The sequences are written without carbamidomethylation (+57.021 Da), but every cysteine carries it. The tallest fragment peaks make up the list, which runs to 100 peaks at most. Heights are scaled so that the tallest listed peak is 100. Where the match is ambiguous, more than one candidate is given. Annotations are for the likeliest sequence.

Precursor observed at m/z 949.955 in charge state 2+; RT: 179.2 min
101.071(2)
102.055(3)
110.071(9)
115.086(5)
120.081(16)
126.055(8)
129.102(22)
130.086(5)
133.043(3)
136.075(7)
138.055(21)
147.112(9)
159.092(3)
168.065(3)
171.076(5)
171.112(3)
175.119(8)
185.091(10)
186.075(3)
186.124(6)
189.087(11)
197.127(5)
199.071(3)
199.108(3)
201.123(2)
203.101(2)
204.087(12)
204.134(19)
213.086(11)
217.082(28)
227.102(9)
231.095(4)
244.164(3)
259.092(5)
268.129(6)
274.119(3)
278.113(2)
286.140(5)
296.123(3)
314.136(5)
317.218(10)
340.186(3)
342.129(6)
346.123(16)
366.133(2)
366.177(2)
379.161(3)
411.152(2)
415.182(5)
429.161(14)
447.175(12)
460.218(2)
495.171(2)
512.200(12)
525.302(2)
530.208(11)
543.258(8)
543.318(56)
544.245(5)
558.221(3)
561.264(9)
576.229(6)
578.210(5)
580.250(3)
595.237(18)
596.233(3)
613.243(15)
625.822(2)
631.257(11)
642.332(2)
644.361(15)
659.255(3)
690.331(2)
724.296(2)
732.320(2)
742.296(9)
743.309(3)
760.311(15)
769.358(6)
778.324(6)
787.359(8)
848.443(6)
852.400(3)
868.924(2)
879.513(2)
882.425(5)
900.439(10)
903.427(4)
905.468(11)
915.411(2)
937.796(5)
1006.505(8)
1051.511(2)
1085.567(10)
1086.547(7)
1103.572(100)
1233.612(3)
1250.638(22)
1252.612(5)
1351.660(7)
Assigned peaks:
| m/z | ion |
|---|---|
| 147.112 | y1 |
| 204.134 | y2 |
| 317.218 | y3 |
| 543.318 | y5 |
| 644.361 | y6 |
| 848.443 | y8 |
| 905.468 | y9 |
| 1103.572 | y11 |
| 1250.638 | y12 |
| 625.822 | y12^2+ |
| 217.082 | b2 |
| 346.123 | b3 |
| 447.175 | b4 |
| 129.102 | y1-18 |
| 130.086 | y1-17 |
| 186.124 | y2-18 |
| 525.302 | y5-18 |
| 1085.567 | y11-18 |
| 1086.547 | y11-17 |
| 1233.612 | y12-17 |
| 199.071 | b2-18 |
| 429.161 | b4-18 |
| 530.208 | b5-18 |
| 631.257 | b6-18 |
| 778.324 | b7-18 |
| 189.087 | a2 |
| 171.112 | internal IG |
| 185.091 | internal TT-18 |
| 199.108 | internal PT |
| 203.101 | internal TT |
| 213.086 | internal ET-18 |
| 227.102 | internal PE |
| 231.095 | internal ET |
| 259.092 | internal EE |
| 340.186 | internal PEI |
| 460.218 | internal PTGGF |
| 561.264 | internal PTGGFT |
| 102.055 | imm. E |
| 120.081 | imm. F |
What it could be: {"SEETTTFPTGGFTPEIGK": "99%"}
Mods: none | Chemical formula: C84H127N19O31 | Bonds covered: 12 of 17 | Protein match: Sperm equatorial segment protein 1 (SPESP1, Q6UW49) | Position in protein: 95-112 | Taxon: Homo sapiens | Precursor neutral mass: 1897.895 Da | Residues the ladder does not order: S1-E2, P8-T9, G11-F12, P14-E15

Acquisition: The specimen is from Homo sapiens. Experimental condition: material: ejaculated spermatozoa. The fragmentation method was HCD.